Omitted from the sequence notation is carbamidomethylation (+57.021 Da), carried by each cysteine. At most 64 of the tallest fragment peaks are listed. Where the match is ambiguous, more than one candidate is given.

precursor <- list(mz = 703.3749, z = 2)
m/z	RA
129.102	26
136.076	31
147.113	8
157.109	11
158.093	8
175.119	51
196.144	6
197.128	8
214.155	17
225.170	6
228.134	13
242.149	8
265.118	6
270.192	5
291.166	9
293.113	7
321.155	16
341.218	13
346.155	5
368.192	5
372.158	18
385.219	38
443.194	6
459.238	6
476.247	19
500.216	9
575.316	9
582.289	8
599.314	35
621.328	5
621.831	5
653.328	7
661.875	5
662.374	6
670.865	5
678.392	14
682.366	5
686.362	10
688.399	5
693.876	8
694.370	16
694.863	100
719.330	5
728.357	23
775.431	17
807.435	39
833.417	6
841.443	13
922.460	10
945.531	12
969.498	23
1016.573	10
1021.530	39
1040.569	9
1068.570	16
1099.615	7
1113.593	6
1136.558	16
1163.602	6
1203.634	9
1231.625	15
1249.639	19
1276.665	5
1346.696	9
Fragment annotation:
175.12: y1
678.39: y5
807.44: y6
922.46: y7
1021.53: y8
1136.56: y9
1249.64: y10
270.19: b2
385.22: b3
599.31: b5
728.36: b6
841.44: b7
969.50: b8
1068.57: b9
1231.63: b10
157.11: y1-18
158.09: y1-17
321.16: y2-17
368.19: b3-17
582.29: b5-17
476.25: b8-18^2
1040.57: a9
1203.63: a10
694.37: parent-18^2
694.86: parent-17^2
214.16: internal-IQ-28
228.13: internal-QV
242.15: internal-IQ
341.22: internal-IQV
136.08: imm. Y
Peptide: RLDVDEIQVYR [99%]
Modified residues: none
Chemical formula: C61H100N18O20
Theoretical neutral mass: 1404.7361 Da
Mass error: -0.6 ppm
Explained intensity: 70%
Observed mass: 1404.735 Da
Residues whose order the peaks leave open: none

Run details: Recorded for this sample: organism: Metallosphaera javensis and Candidatus Micrarchaeota ARM-1; material: whole cells; treatment: co-culture with symbiont ARM-1. Peptides were generated by digestion with trypsin. Acquired on Orbitrap Exploris 480 with HCD.